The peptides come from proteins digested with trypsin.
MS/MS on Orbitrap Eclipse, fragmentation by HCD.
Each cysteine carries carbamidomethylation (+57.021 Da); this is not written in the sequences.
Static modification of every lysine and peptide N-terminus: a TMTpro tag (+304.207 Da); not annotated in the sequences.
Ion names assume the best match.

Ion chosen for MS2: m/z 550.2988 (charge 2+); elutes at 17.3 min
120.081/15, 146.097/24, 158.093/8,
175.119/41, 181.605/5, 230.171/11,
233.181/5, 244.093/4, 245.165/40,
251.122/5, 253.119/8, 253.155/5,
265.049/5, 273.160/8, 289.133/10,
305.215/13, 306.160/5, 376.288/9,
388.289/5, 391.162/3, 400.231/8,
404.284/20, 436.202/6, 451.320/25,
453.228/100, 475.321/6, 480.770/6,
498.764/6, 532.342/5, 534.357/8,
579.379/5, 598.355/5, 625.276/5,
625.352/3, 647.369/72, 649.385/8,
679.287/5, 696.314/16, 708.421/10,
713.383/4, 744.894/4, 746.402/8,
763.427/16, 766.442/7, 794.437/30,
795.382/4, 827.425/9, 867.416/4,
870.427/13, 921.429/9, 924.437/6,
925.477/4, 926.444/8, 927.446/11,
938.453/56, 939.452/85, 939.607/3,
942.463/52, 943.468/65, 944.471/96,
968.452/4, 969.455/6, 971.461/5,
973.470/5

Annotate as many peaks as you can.
453.228 y3
647.369 b4
175.119 y1
794.437 b5
404.284 b1
696.314 y6
120.081 F immonium
305.215 tag ion
289.133 y2-NH3
376.288 a1
158.093 y1-NH3
766.442 a5
475.321 b2
436.202 y3-NH3
679.287 y6-NH3
306.160 y2
532.342 b3
625.276 y5
244.093 int AGD
925.477 b6
391.162 int AGDF

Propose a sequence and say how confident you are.
VAGDFMR
Est. probability: 99%